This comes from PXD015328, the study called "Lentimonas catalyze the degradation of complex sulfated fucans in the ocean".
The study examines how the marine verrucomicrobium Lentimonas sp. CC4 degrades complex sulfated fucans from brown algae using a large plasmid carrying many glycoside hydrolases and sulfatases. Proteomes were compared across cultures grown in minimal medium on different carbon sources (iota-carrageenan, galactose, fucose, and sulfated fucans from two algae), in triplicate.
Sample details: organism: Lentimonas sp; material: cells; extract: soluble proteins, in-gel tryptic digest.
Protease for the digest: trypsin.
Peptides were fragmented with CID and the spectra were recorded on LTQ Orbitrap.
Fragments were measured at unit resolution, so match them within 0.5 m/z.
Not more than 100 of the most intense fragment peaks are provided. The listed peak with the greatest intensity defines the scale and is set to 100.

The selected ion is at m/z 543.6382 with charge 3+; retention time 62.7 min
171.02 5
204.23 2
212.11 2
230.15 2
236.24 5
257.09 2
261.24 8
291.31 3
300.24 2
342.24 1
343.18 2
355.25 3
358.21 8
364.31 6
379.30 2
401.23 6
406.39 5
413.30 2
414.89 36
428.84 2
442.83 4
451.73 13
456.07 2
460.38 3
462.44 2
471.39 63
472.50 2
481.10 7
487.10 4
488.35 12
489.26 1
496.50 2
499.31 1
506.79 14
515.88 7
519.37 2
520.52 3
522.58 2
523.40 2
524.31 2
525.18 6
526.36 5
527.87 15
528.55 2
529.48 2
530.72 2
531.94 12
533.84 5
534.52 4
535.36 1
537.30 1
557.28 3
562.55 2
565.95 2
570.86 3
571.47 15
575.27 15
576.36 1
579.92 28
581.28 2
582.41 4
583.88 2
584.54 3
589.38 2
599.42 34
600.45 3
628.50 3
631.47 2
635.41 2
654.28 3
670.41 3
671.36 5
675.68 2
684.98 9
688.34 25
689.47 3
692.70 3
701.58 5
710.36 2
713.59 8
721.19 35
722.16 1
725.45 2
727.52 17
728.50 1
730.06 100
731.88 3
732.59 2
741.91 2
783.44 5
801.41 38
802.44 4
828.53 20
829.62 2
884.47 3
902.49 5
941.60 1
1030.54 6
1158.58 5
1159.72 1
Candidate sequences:
#1 AVGPYSLITQQPLGGK (confidence 99%)
Elemental formula: C74H121N19O22
Calculated mass: 1627.8934 Da
Matched intensity: 77%
Cleavages seen: 12 of 15
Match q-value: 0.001
Neutral mass: 1627.893 Da
Order taken from the database: A1-V2, P4-Y5, G15-K16
Explained peaks: {"204.23": "y2", "236.24": "y5++", "261.24": "y3", "300.24": "y6++", "364.31": "y7++", "414.89": "y8++", "451.73": "b9++", "471.39": "y5", "472.50": "y5 13C", "488.35": "b5", "489.26": "b5 13C", "506.79": "b10-H2O++", "515.88": "b10++", "527.87": "y10++", "571.47": "y11++", "575.27": "b6", "576.36": "b6 13C", "579.92": "b11++", "582.41": "y6-NH3", "599.42": "y6", "600.45": "y6 13C", "628.50": "b12++", "670.41": "b7-H2O", "684.98": "b13++", "688.34": "b7", "689.47": "b7 13C", "701.58": "y13++", "713.59": "b14++", "721.19": "y14-H2O++", "727.52": "y7", "728.50": "y7 13C", "730.06": "y14++", "801.41": "b8", "802.44": "b8 13C", "828.53": "y8", "829.62": "y8 13C", "902.49": "b9", "941.60": "y9", "1030.54": "b10", "1158.58": "b11", "1159.72": "b11 13C"}